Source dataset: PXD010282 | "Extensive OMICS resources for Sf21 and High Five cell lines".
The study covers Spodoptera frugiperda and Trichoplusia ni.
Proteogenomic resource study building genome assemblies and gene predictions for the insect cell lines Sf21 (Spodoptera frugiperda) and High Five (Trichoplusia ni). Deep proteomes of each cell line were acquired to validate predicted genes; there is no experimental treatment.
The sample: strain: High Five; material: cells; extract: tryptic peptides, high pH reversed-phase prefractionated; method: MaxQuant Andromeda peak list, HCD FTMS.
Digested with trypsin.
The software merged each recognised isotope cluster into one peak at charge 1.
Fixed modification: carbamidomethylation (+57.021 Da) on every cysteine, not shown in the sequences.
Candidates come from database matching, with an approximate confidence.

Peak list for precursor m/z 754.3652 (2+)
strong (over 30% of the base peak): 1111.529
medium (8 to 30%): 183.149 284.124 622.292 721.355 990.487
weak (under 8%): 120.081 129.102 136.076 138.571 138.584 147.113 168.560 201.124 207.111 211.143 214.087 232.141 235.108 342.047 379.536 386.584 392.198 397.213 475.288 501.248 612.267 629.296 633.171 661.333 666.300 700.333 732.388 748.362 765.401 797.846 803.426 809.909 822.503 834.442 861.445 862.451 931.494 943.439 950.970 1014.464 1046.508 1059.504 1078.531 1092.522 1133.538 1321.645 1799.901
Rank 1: GEPLPAGWAQGPDGR (0.99)
Modifications: none
Explained intensity: 58%
Bonds covered: 9 of 14
Protein match: Uncharacterized protein LOC113505325 (LOC113505325, A0A7E5WSJ9)
Organism: Trichoplusia ni
Order not fixed by the main ion series: G1-E2, G7-W8, G11-D13, G14-R15
Ion assignments: 183.15 = int PL-28, 211.14 = int PL, 232.14 = y2, 284.12 = b3, 397.21 = b4, 501.25 = y5, 612.27 = y6-17, 629.30 = y6, 661.33 = y13^2, 700.33 = y7, 943.44 = y9, 990.49 = b10-17, 1014.46 = y10, 1046.51 = b11-18, 1111.53 = y11, 1321.65 = y13